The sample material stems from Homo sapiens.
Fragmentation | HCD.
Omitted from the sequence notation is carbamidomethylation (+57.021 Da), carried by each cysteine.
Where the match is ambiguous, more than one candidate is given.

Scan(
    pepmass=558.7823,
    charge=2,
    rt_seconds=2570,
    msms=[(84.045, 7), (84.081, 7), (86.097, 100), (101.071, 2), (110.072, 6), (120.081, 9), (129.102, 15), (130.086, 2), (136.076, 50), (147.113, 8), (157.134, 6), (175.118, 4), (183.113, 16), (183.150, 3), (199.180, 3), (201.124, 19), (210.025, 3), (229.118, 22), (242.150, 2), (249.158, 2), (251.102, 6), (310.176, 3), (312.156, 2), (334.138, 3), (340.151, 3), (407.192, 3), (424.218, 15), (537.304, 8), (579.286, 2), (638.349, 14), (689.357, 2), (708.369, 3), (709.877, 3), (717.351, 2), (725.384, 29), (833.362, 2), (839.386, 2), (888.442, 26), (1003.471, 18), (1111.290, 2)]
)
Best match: LN(deam)YSTINYK (prob. 0.99)
Chemical formula: C51H77N11O17; Calculated monoisotopic mass: 1115.5499 Da; Share of listed intensity explained: 79%; Backbone bonds with an ion: 8 of 8; Source protein: Transmembrane glycoprotein NMB (GPNMB, Q14956); Location: 274-282; Taxon: Homo sapiens; Stretches of unproven order: none
Assigned peaks: 86.097 imm L/I; 136.076 imm Y; 725.384 y6; 888.442 y7; 229.118 b2; 201.124 a2; 1003.471 y8; 129.102 y1-H2O; 424.218 y3; 638.349 y5; 537.304 y4; 147.113 y1; 84.081 imm K-NH3; 251.102 int. YS; 310.176 y2; 407.192 y3-NH3; 130.086 y1-NH3